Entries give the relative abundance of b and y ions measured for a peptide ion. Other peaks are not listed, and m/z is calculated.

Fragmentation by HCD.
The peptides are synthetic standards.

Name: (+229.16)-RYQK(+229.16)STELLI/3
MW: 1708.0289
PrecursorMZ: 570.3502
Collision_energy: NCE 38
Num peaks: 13
132.102 15 y1
193.639 1 b1^2
245.186 12 y2
386.271 2 b1
517.829 1 b4^2
549.335 1 b2
561.345 2 b5^2
611.869 5 b6^2
662.390 23 y9^2
676.390 100 b7^2
677.393 21 b3
732.932 47 b8^2
789.474 10 b9^2

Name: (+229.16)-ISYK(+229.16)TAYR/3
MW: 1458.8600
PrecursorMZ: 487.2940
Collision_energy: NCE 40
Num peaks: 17
175.119 100 y1
338.182 9 y2
343.254 27 b1
409.219 10 y3
430.286 30 b2
434.266 3 y5^2
475.807 49 b4^2
510.267 16 y4
515.798 7 y6^2
526.331 55 b5^2
559.314 38 y7^2
561.850 38 b6^2
593.350 11 b3
643.381 24 b7^2
867.525 4 y5
1030.588 3 y6
1117.620 13 y7

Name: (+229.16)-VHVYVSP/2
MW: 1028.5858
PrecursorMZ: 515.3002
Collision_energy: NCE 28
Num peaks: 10
116.071 42 y1
203.103 32 y2
364.718 89 b4^2
414.252 62 b5^2
457.768 100 b6^2
466.298 24 b2
565.366 50 b3
728.429 45 b4
827.498 22 b5
914.530 22 b6

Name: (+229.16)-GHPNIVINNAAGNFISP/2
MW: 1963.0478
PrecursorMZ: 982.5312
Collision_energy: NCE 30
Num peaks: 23
116.071 4 y1
203.103 9 y2
287.192 2 b1
424.251 38 b2
537.817 10 b8^2
594.838 24 b9^2
630.357 55 b10^2
635.346 6 b4
665.875 30 b11^2
694.386 20 b12^2
748.430 18 b5
751.407 63 b13^2
824.941 100 b14^2
847.499 29 b6
881.484 10 b15^2
925.000 9 b16^2
960.583 26 b7
1074.626 9 b8
1188.669 7 b9
1259.706 11 b10
1330.743 8 b11
1387.764 4 b12
1501.807 3 b13

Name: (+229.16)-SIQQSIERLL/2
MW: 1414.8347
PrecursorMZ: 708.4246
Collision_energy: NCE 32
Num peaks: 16
245.186 10 y2
317.202 24 b1
401.287 31 y3
430.286 22 b2
530.330 12 y4
558.345 22 b3
586.335 100 b8^2
642.877 51 b9^2
686.403 20 b4
730.446 12 y6
773.435 23 b5
858.504 21 y7
886.520 17 b6
986.563 22 y8
1015.562 23 b7
1099.647 19 y9

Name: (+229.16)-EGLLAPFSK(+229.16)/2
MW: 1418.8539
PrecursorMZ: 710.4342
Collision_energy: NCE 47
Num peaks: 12
359.213 36 b1
376.276 27 y1
416.234 80 b2
463.308 29 y2
529.318 100 b3
610.376 10 y3
642.402 49 b4
707.429 40 y4
713.440 17 b5
778.466 10 y5
891.550 2 y6
1061.656 1 y8

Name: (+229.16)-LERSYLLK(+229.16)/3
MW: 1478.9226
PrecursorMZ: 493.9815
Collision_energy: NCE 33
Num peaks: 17
245.184 5 y2^2
301.726 3 y3^2
314.703 33 b3^2
343.254 7 b1
358.219 13 b4^2
376.276 92 y1
439.750 7 b5^2
472.297 21 b2
489.360 100 y2
496.292 24 b6^2
504.824 20 y6^2
552.834 11 b7^2
569.345 7 y7^2
602.444 26 y3
765.507 9 y4
852.539 8 y5
991.577 2 b6

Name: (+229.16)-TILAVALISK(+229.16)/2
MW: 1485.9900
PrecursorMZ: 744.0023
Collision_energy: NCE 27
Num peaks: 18
331.218 28 b1
376.276 61 y1
444.302 47 b2
463.308 100 y2
557.386 60 b3
576.392 50 y3
628.423 46 b4
689.476 44 y4
727.492 74 b5
760.513 88 y5
798.529 55 b6
859.581 30 y6
911.613 45 b7
930.619 46 y7
1024.697 40 b8
1043.703 27 y8
1111.729 15 b9
1156.787 21 y9